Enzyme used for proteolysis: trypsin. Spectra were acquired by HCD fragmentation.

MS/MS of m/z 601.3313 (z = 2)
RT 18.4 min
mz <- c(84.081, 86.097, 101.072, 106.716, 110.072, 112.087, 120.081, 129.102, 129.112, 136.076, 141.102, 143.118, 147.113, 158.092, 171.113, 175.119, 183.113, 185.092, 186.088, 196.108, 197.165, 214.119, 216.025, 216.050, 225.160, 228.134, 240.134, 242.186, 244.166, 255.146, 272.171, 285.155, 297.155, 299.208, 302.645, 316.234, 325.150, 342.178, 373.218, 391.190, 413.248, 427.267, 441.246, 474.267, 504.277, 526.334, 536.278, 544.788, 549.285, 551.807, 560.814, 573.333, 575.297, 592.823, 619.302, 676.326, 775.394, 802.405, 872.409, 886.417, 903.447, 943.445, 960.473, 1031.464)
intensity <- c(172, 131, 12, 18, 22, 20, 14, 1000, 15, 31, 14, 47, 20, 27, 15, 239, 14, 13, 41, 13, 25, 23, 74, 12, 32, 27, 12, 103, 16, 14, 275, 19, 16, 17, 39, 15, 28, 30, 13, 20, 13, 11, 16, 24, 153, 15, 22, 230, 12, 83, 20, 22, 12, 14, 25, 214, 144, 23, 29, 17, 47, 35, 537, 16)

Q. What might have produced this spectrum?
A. LKGQVGDLTDR (99%)

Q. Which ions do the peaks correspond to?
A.
175.119,y1
391.190,y3
504.277,y4
619.302,y5
676.326,y6
775.394,y7
903.447,y8
960.473,y9
544.788,y10^2+
242.186,b2
299.208,b3
427.267,b4
526.334,b5
158.092,y1-NH3
886.417,y8-NH3
943.445,y9-NH3
536.278,y10-NH3^2+
225.160,b2-NH3
186.088,internal-GQ
228.134,internal-QV
285.155,internal-GQV
342.178,internal-GQVG
413.248,internal-KGQV
84.081,K-NH3 immonium
86.097,L/I immonium
101.072,Q immonium
112.087,R-NH3 immonium

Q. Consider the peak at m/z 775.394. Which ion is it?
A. m/z 775.394 is due to y7, that is, the last 7 residues (VGDLTDR), charge 1+.

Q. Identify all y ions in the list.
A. y1, y3, y4, y5, y6, y7, y8, y9 and y10.

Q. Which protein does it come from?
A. Paramyosin (EmuJ_000763300, A0A068YCY6), residues 396 to 406.

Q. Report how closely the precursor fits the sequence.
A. Calculated m/z: 601.3304; error: +1.5 ppm.